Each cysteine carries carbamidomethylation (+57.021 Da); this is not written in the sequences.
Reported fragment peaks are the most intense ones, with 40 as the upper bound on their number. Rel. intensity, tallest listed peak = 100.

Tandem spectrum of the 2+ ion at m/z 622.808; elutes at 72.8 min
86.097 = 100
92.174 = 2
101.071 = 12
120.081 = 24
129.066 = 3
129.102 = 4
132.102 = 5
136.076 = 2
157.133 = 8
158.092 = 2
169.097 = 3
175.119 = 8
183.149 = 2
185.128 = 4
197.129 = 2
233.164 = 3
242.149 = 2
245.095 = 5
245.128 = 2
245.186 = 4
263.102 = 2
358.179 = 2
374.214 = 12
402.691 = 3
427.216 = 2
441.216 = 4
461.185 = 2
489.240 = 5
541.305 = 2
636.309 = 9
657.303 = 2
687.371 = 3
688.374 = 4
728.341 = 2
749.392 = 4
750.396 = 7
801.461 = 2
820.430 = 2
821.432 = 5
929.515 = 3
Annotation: -
First choice: no confident match
Measured neutral mass: 1243.601 Da

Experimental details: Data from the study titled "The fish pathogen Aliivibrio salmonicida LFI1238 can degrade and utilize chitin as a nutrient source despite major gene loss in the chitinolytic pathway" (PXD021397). The specimen is from Aliivibrio salmonicida LFI1238. Experimental condition: strain: LFI1238; medium: minimal medium with 1% beta-chitin as sole carbon source; time: mid-exponential phase. Proteins were proteolysed with trypsin. Which instrument and fragmentation? Q Exactive and HCD.